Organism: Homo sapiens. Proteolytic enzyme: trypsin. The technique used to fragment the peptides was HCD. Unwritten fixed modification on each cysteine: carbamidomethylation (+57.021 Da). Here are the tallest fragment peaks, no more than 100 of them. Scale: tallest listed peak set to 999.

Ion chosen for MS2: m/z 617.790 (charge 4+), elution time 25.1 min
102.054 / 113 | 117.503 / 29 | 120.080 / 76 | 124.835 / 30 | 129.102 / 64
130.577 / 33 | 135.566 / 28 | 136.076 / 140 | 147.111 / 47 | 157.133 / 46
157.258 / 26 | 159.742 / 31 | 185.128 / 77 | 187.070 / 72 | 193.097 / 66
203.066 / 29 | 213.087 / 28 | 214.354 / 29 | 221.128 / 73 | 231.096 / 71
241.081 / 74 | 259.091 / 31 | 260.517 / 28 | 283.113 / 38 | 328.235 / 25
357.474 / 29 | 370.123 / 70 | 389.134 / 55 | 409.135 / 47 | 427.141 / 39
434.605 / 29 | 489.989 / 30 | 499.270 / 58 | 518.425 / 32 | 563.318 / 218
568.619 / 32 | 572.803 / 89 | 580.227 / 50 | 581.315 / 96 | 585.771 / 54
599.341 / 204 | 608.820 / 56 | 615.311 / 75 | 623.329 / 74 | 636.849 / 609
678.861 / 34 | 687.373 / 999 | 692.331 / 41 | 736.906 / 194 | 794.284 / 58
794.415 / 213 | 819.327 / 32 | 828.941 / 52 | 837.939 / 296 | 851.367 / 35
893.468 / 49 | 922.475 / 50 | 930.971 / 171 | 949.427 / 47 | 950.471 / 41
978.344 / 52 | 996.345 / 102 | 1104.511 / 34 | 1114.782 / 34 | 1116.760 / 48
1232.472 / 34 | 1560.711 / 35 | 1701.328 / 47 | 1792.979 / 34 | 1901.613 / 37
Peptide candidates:
1) EEEGYGESDVTFSVNQHRRTK (confidence 90%)
Chemical formula: C103H158N32O39
Bonds covered: 9 of 20
Protein: Synemin (SYNM, O15061)
Location: 786-806
Order not fixed by the main ion series: E3-Y5, G6-E7, S13-T20
Peak identities: a1+ = 102.054, F immonium = 120.080, y1-H2O+ = 129.102, Y immonium = 136.076, y1+ = 147.111, int(EG) = 187.070, int(SD) = 203.066, a2+ = 231.096, b2-H2O+ = 241.081, b2+ = 259.091, b3-H2O+ = 370.123, b4-H2O+ = 427.141, y9++ = 563.318, y10++ = 636.849, y11-NH3++ = 678.861, y11++ = 687.373, y12++ = 736.906, b7+ = 794.284, y13++ = 794.415, y14-H2O++ = 828.941, y14++ = 837.939, y16++ = 930.971, b9-H2O+ = 978.344, b9+ = 996.345